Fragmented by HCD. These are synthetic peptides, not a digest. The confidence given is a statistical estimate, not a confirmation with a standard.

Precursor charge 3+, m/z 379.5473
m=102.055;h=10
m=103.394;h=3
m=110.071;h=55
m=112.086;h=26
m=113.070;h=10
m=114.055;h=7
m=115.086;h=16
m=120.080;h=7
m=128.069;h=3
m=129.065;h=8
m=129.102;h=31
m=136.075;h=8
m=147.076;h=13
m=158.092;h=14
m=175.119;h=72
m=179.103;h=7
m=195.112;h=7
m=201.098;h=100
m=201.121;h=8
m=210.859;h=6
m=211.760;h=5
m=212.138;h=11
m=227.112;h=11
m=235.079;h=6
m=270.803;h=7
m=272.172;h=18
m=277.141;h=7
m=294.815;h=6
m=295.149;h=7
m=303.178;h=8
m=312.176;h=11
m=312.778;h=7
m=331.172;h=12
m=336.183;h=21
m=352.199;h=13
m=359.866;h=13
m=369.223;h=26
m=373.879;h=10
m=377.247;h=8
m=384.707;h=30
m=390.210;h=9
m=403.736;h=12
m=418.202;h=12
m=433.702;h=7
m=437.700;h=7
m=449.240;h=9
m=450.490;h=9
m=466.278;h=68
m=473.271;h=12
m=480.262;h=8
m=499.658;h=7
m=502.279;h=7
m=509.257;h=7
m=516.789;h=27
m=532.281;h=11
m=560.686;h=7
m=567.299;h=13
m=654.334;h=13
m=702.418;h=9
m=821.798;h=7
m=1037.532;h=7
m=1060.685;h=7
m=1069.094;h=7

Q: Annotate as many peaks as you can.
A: Imm-R-NH3 = 112.086 | a2 = 147.076 | y1-NH3 = 158.092 | y1 = 175.119 | internal-PP = 195.112 | y2 = 272.172 | a3 = 303.178 | b3 = 331.172 | b6^2 = 336.183 | y3-NH3 = 352.199 | y3 = 369.223 | prec-NH3^3 = 373.879 | b7^2 = 384.707 | a4 = 390.210 | y7^2 = 403.736 | b4 = 418.202 | y4 = 466.278 | y8-NH3^2 = 473.271 | y9-NH3^2 = 516.789 | b6-NH3 = 654.334 | y6-NH3 = 702.418

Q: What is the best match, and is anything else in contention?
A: SSRSPRPPPR
P(correct): 99%
Other contenders: nothing close

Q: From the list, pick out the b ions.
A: b3, b4, b6 and b7.

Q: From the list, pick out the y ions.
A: y1, y2, y3, y4 and y7.

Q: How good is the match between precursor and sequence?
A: The m/z calculates to 379.5476, so the error is -0.8 ppm.